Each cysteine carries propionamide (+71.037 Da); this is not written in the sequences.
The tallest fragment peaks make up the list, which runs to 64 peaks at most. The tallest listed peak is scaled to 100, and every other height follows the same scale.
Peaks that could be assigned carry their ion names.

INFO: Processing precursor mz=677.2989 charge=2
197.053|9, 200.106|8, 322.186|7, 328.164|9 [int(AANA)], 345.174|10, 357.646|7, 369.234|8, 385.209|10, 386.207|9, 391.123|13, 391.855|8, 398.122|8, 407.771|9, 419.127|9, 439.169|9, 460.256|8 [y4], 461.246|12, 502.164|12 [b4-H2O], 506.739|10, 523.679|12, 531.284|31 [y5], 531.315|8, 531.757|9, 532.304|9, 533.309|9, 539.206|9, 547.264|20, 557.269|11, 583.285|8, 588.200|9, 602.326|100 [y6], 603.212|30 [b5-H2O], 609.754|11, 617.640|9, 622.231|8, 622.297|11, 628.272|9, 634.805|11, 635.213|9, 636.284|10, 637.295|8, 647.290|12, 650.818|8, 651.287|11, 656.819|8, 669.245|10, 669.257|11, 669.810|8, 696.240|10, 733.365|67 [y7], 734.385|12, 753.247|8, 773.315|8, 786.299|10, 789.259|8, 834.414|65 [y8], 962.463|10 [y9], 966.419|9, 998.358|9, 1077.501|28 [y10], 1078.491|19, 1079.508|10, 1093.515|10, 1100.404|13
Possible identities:
  EM(ox)DQTMAANAQK - 99%
PTMs: oxidation on M2
Calculated mass: 1352.5701 Da
Precursor mass error: +9.7 ppm
Protein match: UMP-CMP kinase (CMPK1, P30085)
Residues: 75-86
Precursor neutral mass: 1352.583 Da
Residues whose order the peaks leave open: E1-M2, N9-K12

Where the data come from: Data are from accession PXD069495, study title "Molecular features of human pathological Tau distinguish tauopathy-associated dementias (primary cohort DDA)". The specimen is from Homo sapiens. Sample conditions: material: cerebral cortex; clinical group: chronic traumatic encephalopathy; extract: sarkosyl-insoluble fraction. The protein sample was treated with trypsin for digestion. Note that the instrument was timsTOF Pro.